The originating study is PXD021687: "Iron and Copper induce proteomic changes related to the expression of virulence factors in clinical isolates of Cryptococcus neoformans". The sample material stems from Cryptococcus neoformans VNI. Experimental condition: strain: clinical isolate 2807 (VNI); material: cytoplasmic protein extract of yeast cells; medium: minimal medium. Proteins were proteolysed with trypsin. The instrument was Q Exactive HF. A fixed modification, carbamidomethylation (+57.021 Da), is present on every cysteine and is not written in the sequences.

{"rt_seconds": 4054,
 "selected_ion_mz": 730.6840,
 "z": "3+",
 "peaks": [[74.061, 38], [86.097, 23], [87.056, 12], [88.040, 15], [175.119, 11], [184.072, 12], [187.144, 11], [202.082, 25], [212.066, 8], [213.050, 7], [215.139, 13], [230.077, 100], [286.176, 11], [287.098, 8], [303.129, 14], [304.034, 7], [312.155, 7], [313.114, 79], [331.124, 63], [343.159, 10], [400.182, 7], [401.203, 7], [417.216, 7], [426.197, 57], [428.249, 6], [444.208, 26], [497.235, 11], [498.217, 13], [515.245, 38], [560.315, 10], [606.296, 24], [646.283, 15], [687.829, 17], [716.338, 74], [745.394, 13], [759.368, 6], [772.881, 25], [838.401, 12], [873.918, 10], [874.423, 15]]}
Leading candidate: NDTLAMIGYGSQGHGQSLNAR
Conf.: 99%
PTMs: none
Intensity explained: 93%
Backbone bonds with an ion: 11 of 20
Neutral mass: 2189.030 Da
Fragment matches:
175.12: y1
560.32: y5
745.39: y7
606.30: y12++
687.83: y13++
716.34: y14++
772.88: y15++
838.40: y16++
873.92: y17++
230.08: b2
331.12: b3
444.21: b4
515.25: b5
646.28: b6
759.37: b7
212.07: b2-H2O
213.05: b2-NH3
313.11: b3-H2O
426.20: b4-H2O
497.24: b5-H2O
498.22: b5-NH3
87.06: a1
202.08: a2
303.13: a3
187.14: TL-CO internal
215.14: TL internal
286.18: TLA internal
401.20: DTLA internal
417.22: TLAM internal
74.06: Imm-T
86.10: Imm-L/I
88.04: Imm-D
874.42: y17++ isotope